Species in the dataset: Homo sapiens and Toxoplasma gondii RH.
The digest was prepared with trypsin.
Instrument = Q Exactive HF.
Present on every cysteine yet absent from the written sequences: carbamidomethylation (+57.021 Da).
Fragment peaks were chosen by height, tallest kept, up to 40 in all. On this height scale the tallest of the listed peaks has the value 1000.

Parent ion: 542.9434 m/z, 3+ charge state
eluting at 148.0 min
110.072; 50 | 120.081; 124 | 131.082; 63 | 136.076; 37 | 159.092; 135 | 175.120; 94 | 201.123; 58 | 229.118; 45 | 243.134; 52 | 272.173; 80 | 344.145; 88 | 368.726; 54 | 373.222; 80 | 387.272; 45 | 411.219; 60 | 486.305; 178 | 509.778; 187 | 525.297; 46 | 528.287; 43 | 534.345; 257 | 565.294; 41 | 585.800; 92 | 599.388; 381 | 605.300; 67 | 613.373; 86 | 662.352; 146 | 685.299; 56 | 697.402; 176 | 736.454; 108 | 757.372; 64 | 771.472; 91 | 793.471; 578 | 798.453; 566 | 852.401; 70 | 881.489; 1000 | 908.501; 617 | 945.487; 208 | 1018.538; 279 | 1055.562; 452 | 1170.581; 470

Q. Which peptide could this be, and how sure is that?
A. IDDLDFDGHLLTPR
ID confidence: near certain
Next best: none

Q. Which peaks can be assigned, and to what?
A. 908.50 = y8; 793.47 = y7; 1170.58 = y10; 1055.56 = y9; 599.39 = y5; 486.31 = y4; 120.08 = F immonium; 736.45 = y6; 175.12 = y1; 585.80 = y10^2; 344.15 = b3; 272.17 = y2; 373.22 = y3; 757.37 = y13^2; 201.12 = a2; 368.73 = y6^2; 110.07 = H immonium; 229.12 = b2; 528.29 = y9^2

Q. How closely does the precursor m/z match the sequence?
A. The computed m/z is 542.9423; the error is therefore +2.1 ppm.